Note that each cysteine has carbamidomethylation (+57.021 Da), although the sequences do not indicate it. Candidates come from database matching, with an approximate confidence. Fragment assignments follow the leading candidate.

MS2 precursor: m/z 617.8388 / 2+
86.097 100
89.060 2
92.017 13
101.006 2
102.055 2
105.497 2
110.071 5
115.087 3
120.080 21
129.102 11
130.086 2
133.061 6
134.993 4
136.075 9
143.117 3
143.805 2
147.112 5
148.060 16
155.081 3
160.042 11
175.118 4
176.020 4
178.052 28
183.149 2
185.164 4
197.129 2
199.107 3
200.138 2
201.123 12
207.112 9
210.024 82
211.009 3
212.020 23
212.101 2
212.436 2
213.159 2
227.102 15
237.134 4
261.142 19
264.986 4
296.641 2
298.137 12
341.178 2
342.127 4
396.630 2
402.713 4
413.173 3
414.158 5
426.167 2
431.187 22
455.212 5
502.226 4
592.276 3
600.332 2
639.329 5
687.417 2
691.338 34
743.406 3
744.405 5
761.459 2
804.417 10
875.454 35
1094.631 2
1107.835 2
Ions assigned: 148.060 is y(1) +E; 261.142 is y(2) +L; 237.134 is b(2) +HV; 592.276 is b(5) +PEE; 296.641 is b(5)^2+; 691.338 is b(6) +V; 804.417 is b(7) +L; 402.713 is b(7)^2+; 875.454 is b(8) +A; 455.212 is int(VPEE); 639.329 is int(PEEVLA); 86.097 is immonium L/I; 102.055 is immonium E; 110.071 is immonium H
Likeliest peptide: HVPEEVLAVLE
Conf.: high
PTMs: none
Formula: C56H91N13O18
Precursor error: +2.1 ppm
Matched intensity: 39%
Cleavages seen: 7 of 10
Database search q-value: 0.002
Protein's organism: Homo sapiens
Precursor neutral mass: 1233.663 Da
Specificity: one end was not made by the enzyme

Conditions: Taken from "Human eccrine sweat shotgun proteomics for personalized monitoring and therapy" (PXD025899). Material from Homo sapiens was analysed. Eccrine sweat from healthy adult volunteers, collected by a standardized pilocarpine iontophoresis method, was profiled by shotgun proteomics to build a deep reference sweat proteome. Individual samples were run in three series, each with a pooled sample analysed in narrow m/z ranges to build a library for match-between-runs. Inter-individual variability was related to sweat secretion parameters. Sample details: material: eccrine sweat; clinical group: healthy. Enzymatic digestion was performed using trypsin. Acquisition instrument: Q Exactive Plus. Note that fragments of known charge are reported as if singly charged.